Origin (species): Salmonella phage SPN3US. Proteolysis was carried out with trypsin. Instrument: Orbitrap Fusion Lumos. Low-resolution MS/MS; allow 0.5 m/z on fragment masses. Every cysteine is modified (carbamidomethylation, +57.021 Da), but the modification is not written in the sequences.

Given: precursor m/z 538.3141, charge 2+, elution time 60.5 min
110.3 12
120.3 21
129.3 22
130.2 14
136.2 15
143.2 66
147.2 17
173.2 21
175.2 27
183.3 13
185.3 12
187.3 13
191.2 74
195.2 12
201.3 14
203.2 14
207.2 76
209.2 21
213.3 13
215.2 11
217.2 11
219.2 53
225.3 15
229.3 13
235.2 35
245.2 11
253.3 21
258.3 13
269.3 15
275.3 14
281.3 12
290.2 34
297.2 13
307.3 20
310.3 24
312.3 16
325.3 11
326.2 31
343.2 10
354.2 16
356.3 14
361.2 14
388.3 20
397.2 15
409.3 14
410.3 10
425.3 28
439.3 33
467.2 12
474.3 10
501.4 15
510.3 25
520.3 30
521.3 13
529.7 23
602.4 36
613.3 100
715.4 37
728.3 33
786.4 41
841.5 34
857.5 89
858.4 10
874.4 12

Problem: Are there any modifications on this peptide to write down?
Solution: None to report.

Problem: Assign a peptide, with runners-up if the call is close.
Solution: SMAALTLLQK
Reliability: 99%
Not ruled out: -

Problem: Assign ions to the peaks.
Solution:
  147.2 y1
  219.2 b2
  275.3 y2
  290.2 b3
  361.2 b4
  388.3 y3
  474.3 b5
  501.4 y4
  602.4 y5
  715.4 y6
  786.4 y7
  857.5 y8
  858.4 y8 isotope

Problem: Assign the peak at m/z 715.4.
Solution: mz=715.4; ion=y6; description=the last 6 residues (LTLLQK), charge 1+

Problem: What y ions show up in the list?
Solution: y1, y2, y3, y4, y5, y6, y7 and y8.

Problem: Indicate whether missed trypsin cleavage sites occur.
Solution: Missed cleavages: none.

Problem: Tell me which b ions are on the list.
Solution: b2, b3, b4 and b5.